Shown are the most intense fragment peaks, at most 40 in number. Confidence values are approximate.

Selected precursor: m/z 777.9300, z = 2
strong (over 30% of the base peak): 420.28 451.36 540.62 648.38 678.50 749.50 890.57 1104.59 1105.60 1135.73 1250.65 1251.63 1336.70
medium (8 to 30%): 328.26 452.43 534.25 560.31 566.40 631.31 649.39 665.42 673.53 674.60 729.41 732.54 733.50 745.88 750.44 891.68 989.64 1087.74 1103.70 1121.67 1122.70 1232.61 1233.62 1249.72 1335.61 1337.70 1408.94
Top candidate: [iTRAQ8plex]-DNNEIVDK[iTRAQ8plex] (98%)
PTMs: an iTRAQ 8-plex tag on the N-terminus and an iTRAQ 8-plex tag on K8
Matched intensity: 51%
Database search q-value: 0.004
Protein: Active breakpoint cluster region-related protein (Abr, A0A0G2JTR4)
Residues: 582-589
Fragment annotation:
- y1, 451.36
- y2, 566.40
- y3, 665.42
- y7, 1135.73
- b1, 420.28
- b2, 534.25
- b3, 648.38
- b5, 890.57
- b6, 989.64
- b7, 1104.59
- b3-NH3, 631.31
- y1 M+1, 452.43
- b3 M+1, 649.39
- b5 M+1, 891.68
- b7 M+1, 1105.60

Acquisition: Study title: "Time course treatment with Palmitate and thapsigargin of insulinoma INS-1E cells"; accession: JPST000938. The biological source of the sample is Rattus rattus. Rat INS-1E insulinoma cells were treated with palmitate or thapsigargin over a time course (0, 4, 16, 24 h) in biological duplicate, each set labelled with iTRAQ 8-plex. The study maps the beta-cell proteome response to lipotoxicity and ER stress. Experimental condition: material: INS-1E insulinoma cells; strain: INS-1E. The protease here was trypsin. Setup: LTQ Orbitrap Velos, CID. Fragment m/z values are accurate only to about 0.5.